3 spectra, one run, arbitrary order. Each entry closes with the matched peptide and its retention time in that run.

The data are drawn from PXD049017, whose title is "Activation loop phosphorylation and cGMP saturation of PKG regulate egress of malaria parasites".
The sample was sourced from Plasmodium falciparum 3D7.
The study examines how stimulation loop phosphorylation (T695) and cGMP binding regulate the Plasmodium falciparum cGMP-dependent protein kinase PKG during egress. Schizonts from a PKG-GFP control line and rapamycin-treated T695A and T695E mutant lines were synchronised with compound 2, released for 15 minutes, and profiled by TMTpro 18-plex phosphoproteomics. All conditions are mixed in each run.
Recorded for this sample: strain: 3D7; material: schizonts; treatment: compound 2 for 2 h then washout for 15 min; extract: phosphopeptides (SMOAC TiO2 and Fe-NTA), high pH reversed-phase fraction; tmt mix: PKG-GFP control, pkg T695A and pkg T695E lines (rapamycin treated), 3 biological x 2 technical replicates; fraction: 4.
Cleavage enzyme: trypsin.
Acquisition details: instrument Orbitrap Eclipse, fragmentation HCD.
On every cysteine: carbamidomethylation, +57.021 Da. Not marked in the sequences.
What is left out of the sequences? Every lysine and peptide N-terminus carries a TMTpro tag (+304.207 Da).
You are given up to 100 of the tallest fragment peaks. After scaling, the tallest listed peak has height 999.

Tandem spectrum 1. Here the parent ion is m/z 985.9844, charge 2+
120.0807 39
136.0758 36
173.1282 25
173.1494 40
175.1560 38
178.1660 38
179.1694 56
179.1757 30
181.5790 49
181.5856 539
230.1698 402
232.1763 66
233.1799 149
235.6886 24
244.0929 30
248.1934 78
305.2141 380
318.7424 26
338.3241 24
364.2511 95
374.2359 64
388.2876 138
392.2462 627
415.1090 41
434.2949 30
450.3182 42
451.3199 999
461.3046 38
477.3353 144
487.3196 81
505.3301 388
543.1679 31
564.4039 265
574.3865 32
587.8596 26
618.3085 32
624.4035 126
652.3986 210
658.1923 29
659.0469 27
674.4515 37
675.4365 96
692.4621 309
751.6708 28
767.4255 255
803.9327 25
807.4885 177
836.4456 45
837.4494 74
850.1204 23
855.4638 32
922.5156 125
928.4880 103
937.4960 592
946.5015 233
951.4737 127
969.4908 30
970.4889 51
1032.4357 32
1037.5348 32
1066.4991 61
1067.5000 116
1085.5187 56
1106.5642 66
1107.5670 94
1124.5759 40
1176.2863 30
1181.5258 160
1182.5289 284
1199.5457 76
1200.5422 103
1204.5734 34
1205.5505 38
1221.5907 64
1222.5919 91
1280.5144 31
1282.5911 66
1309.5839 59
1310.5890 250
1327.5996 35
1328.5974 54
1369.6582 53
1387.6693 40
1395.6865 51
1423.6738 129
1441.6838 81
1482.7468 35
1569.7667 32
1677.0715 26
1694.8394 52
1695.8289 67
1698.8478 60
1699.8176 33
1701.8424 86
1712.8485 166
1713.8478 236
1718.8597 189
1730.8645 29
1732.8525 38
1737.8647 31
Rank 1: SLFDS(+79.97)DDDQIK
Probability correct: 0.99
Ion assignments:
imm F	120.0807
internal-DQ	244.0929
intact tag	305.2141
a1	364.2511
b1	392.2462
y1-NH3	434.2949
y1	451.3199
a2	477.3353
b2-H2O	487.3196
b2	505.3301
y2	564.4039
a3	624.4035
b3	652.3986
y3-H2O	674.4515
y3-NH3	675.4365
y3	692.4621
b4	767.4255
y4	807.4885
b5-H3PO4	836.4456
y5	922.5156
b6-H3PO4	951.4737
y6	1037.5348
b7-H3PO4	1066.4991
y7-H3PO4	1106.5642
b8-H3PO4	1181.5258
y8-H3PO4	1221.5907
y8-H3PO4 M+1	1222.5919
b9-H3PO4	1309.5839
RT: 100.6 min

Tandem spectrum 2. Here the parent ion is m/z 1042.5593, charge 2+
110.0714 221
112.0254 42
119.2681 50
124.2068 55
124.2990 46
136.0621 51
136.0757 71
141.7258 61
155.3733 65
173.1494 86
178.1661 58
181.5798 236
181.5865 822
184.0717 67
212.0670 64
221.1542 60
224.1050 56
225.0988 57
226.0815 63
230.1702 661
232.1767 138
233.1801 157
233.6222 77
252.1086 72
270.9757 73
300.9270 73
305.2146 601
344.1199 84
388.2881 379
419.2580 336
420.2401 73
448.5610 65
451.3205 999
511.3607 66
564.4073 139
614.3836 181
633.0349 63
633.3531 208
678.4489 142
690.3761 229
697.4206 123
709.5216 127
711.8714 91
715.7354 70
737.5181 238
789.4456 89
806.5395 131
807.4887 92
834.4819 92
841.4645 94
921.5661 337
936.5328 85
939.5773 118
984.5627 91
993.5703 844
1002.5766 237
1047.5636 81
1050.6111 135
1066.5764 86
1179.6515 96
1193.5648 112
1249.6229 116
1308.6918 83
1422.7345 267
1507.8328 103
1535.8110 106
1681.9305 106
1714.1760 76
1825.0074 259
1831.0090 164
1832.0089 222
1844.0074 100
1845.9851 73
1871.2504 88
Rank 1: KS(+79.97)DEEENIK
Probability correct: 0.99
Ion assignments:
intact tag	305.2146
y1	451.3205
y2	564.4073
y3	678.4489
a1	709.5216
b7-H3PO4^2	711.8714
b1	737.5181
b2-H3PO4	806.5395
y4	807.4887
b3-H3PO4	921.5661
y5	936.5328
precursor-H3PO4^2	993.5703
y6-H2O	1047.5636
b4-H3PO4	1050.6111
b5-H3PO4	1179.6515
y8-H3PO4	1249.6229
b6-H3PO4	1308.6918
b7-H3PO4	1422.7345
b8-H3PO4	1535.8110
RT: 53.9 min

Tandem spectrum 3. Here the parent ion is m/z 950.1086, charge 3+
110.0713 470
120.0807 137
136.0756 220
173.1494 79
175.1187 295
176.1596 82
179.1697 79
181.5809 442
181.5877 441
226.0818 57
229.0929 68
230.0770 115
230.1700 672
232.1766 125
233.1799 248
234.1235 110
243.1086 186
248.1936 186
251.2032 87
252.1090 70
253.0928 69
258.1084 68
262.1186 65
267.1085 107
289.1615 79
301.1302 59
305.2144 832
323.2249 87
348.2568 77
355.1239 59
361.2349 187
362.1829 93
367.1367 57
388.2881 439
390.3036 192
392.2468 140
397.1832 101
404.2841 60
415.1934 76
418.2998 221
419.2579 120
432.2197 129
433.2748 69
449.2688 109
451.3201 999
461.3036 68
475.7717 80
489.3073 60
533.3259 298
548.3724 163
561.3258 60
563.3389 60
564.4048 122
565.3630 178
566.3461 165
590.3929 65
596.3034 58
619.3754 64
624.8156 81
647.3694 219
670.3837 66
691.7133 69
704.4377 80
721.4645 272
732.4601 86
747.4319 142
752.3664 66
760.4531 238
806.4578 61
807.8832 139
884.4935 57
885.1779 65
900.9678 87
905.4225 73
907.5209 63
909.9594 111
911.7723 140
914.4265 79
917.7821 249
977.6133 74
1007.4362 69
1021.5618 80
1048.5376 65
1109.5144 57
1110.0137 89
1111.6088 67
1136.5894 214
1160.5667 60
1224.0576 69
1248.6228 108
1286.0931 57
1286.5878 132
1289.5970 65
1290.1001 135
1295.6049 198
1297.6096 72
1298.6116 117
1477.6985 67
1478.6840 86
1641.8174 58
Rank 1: IDNLFNDHNDNS(+79.97)DNDNRK
Probability correct: 0.99
Ion assignments:
imm H	110.0713
imm F	120.0807
intact tag	305.2144
y3^2	361.2349
internal-NDH	367.1367
a1	390.3036
b1	418.2998
y1	451.3201
y5^2	475.7717
b2	533.3259
y2-NH3	590.3929
a3	619.3754
y8-H3PO4^2	624.8156
b3	647.3694
y3-NH3	704.4377
y3	721.4645
a4	732.4601
b4	760.4531
y11-H3PO4^2	807.8832
b5	907.5209
b6	1021.5618
y6-NH3	1048.5376
y16-H3PO4^2	1109.5144
y16-H3PO4^2 M+1	1110.0137
b7	1136.5894
y8-H3PO4	1248.6228
y10-H3PO4	1477.6985
RT: 76.9 min